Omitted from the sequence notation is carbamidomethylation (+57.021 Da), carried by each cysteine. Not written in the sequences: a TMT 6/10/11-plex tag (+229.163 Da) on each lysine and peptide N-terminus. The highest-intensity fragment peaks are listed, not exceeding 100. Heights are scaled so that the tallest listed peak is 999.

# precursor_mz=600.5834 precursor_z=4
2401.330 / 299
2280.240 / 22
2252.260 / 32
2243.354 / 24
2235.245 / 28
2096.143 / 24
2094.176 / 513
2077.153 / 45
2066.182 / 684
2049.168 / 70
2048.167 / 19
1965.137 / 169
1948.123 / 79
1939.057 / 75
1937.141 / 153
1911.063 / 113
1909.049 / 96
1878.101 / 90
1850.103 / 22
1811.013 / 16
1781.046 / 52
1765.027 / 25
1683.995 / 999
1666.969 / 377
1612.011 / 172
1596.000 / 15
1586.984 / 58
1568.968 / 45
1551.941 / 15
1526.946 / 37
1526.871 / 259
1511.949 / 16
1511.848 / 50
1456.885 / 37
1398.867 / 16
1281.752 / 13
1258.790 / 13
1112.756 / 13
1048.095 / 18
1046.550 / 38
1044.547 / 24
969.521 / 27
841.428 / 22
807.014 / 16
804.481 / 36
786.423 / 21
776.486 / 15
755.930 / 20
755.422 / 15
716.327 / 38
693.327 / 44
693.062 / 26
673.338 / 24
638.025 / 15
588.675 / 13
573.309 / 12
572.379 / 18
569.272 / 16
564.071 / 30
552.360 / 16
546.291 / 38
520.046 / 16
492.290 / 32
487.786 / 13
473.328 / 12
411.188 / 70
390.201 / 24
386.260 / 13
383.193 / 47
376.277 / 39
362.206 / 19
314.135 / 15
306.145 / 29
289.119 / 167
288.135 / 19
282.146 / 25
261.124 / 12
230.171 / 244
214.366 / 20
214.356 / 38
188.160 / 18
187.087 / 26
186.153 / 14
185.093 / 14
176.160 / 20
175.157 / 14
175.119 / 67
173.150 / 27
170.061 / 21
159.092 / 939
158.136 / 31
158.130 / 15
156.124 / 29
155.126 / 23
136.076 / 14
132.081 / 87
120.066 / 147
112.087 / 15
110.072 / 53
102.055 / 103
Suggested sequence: CGKPKGPRDPPSEWT 99%
Modified residues: only the fixed ones; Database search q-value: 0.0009; From protein: Tyrosine-protein phosphatase non-receptor type 12 (PTPN12, Q05209); Residues: 766-780; Protein's organism: Homo sapiens; Measured neutral mass: 2398.304 Da
Assignments: 120.066 y1 | 306.145 y2 | 716.327 y6 | 390.201 b1 | 804.481 b3 | 1258.790 b5 | 1568.968 b8 | 1683.995 b9 | 1781.046 b10 | 1878.101 b11 | 1965.137 b12 | 2094.176 b13 | 2280.240 b14 | 102.055 y1-H2O | 288.135 y2-H2O | 1551.941 b8-NH3 | 1666.969 b9-NH3 | 1948.123 b12-NH3 | 2077.153 b13-NH3 | 362.206 a1 | 776.486 a3 | 1850.103 a11 | 1937.141 a12 | 2066.182 a13 | 2252.260 a14 | 185.093 internal PS | 282.146 internal PPS | 314.135 internal PSE | 411.188 internal PPSE | 112.087 imm(R-NH3) | 159.092 imm(W) | 230.171 whole tag

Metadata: The sample was sourced from Homo sapiens. Experimental condition: strain: iPSC line with NKX2-1 GFP and SFTPC tdTomato reporters; material: iPSC-derived alveolar epithelial type 2 cells; genotype: doxycycline-inducible KRAS G12D in AAVS1; extract: whole proteome; tmt mix: doxycycline vs vehicle. Protein cleavage by trypsin. Acquired on Q Exactive HF-X. Processing: isotope clusters collapsed and converted to charge 1; other peaks left as measured.